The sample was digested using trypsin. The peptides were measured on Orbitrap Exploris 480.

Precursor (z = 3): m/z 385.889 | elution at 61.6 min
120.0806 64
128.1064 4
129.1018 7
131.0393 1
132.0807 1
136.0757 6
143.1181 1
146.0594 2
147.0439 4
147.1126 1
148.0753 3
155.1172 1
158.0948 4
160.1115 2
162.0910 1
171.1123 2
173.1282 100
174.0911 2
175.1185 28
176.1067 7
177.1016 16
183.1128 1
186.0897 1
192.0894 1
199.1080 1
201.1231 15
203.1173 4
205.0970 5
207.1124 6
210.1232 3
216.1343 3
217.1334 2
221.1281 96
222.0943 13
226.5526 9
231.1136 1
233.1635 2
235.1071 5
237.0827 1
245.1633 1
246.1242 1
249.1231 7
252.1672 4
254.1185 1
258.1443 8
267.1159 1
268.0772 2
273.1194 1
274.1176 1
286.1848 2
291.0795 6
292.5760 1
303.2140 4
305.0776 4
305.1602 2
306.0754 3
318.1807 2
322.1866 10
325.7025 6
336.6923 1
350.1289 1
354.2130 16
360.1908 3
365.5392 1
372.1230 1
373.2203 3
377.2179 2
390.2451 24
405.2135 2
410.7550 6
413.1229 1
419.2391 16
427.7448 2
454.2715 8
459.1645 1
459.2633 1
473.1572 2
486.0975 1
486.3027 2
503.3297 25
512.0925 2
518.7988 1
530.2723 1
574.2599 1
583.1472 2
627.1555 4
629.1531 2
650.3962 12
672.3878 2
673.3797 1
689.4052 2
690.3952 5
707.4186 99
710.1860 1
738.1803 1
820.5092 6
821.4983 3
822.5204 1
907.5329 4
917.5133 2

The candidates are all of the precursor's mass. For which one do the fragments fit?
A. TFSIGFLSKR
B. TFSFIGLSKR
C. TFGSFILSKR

A, namely TFSIGFLSKR. The number of matched b and y ions is 14 for A, 10 for B and 8 for C.

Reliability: very strong, 99%
Fragment matches:
173.1282,SI-CO internal
707.4186,y6+
221.1281,a2+
120.0806,imm. F
175.1185,y1+
503.3297,y4+
390.2451,y3+
354.2130,y6++
177.1016,GF-CO internal
201.1231,SI internal
650.3962,y5+
454.2715,y8++
258.1443,SIG internal
249.1231,b2+
410.7550,y7++
207.1124,FS-CO internal
325.7025,y5++
820.5092,y7+
690.3952,y6-NH3+
235.1071,FS internal
205.0970,GF internal
158.0948,y1-NH3+
907.5329,y8+
252.1672,y4++
303.2140,y2+
216.1343,SK internal
373.2203,y3-NH3+
689.4052,y6-H2O+
318.1807,IGF internal
405.2135,FSIG internal
171.1123,IG internal
486.3027,y4-NH3+
286.1848,y2-NH3+
518.7988,y9-H2O++
183.1128,SI-H2O internal
231.1136,b2-H2O+
143.1181,IG-CO internal